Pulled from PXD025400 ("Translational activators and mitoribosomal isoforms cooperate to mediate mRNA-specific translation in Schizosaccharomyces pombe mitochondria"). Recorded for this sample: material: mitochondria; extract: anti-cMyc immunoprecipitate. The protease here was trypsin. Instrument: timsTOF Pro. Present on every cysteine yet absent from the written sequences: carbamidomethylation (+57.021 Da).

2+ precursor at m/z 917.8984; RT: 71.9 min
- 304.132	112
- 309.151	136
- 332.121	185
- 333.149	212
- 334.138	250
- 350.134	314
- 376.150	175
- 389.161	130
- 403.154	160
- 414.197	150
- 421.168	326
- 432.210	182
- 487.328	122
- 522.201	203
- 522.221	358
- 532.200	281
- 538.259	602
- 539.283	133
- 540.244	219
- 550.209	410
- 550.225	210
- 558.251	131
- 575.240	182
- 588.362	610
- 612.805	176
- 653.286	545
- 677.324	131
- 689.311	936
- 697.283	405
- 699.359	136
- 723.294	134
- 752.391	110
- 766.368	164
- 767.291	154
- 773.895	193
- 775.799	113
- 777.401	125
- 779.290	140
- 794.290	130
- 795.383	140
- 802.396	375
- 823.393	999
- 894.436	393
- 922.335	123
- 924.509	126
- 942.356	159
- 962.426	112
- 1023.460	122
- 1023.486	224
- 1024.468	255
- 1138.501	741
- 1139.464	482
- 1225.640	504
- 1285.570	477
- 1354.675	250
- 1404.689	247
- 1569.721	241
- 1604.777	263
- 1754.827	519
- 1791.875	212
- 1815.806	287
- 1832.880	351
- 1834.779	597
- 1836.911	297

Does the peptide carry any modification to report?
No modification to report.

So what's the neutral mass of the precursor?
(m/z − 1.00728) × 2 = 1833.782 Da.

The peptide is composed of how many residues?
16 residues long.

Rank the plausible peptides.
FSDAEFDEAGIDAEYR [secure]

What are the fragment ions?
823.393: y7, 1138.501: y10, 538.259: y4, 1834.779: precursor, 653.286: y5, 1285.570: y11, 550.209: b5, 697.283: b6, 894.436: y8, 522.221: a5, 421.168: b4, 350.134: b3, 532.200: b5-H2O, 1023.486: y9, 332.121: b3-H2O, 766.368: y6, 403.154: b4-H2O, 794.290: b7-H2O

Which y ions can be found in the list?
y4, y5, y6, y7, y8, y9, y10 and y11.

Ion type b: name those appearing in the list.
b3, b4, b5 and b6.

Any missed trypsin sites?
Zero.

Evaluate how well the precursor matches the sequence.
Theory gives m/z 917.8919; the error is then +7.0 ppm.